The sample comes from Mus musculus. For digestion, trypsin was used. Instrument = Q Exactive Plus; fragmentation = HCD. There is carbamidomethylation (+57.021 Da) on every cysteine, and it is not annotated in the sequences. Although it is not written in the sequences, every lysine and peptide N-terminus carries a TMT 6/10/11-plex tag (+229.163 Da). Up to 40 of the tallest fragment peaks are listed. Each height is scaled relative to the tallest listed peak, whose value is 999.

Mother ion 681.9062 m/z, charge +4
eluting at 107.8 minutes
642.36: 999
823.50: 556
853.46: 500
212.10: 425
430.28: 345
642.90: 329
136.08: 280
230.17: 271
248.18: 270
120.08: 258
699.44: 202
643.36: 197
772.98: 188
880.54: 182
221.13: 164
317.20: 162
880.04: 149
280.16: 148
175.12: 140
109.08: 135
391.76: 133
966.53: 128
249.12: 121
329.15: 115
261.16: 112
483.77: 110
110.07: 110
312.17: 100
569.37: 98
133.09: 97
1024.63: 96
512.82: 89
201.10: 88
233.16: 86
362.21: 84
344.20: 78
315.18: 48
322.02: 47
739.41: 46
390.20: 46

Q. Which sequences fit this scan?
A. SLPDPNLITFLFLLEHLKR
Confidence: 0.99
Next best: none in contention

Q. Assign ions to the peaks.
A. 642.36 [b4], 823.50 [y11++], 853.46 [b6], 212.10 [internal PN], 430.28 [b2], 642.90 [y8++], 230.17 [tag ion], 120.08 [immonium F], 699.44 [y9++], 772.98 [y10++], 880.54 [y12++ M+1], 221.13 [internal TF-CO], 317.20 [b1], 880.04 [y12++], 175.12 [y1], 391.76 [y4++], 966.53 [b7], 249.12 [internal TF], 261.16 [internal FL], 110.07 [immonium H], 569.37 [y7++], 1024.63 [y6], 512.82 [y6++], 233.16 [internal FL-CO], 362.21 [internal ITF], 344.20 [internal ITF-H2O], 739.41 [b5]

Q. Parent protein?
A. Active breakpoint cluster region-related protein (Abr, Q5SSL4), residues 763 to 781.